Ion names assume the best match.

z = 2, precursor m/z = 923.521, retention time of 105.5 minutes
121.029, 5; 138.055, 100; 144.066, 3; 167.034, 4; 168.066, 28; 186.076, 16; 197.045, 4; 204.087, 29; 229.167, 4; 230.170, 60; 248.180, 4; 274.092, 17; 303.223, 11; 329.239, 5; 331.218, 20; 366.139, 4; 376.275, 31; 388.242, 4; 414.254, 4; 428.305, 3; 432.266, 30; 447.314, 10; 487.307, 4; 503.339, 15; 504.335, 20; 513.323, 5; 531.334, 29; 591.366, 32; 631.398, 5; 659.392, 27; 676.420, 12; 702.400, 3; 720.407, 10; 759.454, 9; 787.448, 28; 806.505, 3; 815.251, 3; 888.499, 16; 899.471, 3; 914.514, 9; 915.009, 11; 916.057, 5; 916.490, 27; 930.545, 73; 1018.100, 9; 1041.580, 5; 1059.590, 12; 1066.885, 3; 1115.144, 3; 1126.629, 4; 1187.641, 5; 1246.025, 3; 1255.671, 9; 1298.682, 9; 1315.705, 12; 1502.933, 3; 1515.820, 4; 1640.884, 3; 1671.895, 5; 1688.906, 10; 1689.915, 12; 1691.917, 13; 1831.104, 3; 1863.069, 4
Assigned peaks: 376.28 y1 +K[TMT6plex] | 447.31 y2 +A | 504.34 y3 +G | 591.37 y4 +S | 720.41 y5 +E | 930.55 y7 +PL | 1059.59 y8 +E | 1187.64 y9 +Q | 1315.71 y10 +Q | 1515.82 y12 +TV | 331.22 b1 +[TMT6plex]-T | 432.27 b2 +T | 531.33 b3 +V | 659.39 b4 +Q | 787.45 b5 +Q | 916.49 b6 +E | 1126.63 b8 +PL | 1255.67 b9 +E | 487.31 y3-17 | 702.40 y5-18 | 1041.58 y8-18 | 1298.68 y10-17 | 414.25 b2-18 | 513.32 b3-18 | 899.47 b6-17 | 303.22 a1 | 503.34 a3 | 631.40 a4 | 759.45 a5 | 888.50 a6 | 914.51 precursor-18^2 | 915.01 precursor-17^2 | 230.17 whole tag
Rank 1: [TMT6plex]-TTVQQEPLESGAK[TMT6plex]
Confidence in the match: confident
Alternatives: none
Mods: a TMT 6/10/11-plex tag on the N-terminus and a TMT 6/10/11-plex tag on K13; Formula: C74[13C]8H138N18[15N]2O27; Calculated mass: 1845.0249 Da; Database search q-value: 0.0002; Protein's organism: Homo sapiens; Residues whose order the peaks leave open: P7-L8

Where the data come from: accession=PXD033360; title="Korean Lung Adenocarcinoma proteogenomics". The specimen is from Homo sapiens. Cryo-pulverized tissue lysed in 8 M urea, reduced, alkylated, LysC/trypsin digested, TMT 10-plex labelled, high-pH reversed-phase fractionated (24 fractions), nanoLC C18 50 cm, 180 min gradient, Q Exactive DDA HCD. Protein digestion was performed with trypsin. The fragmentation method was HCD, and the measurements were made on Q Exactive.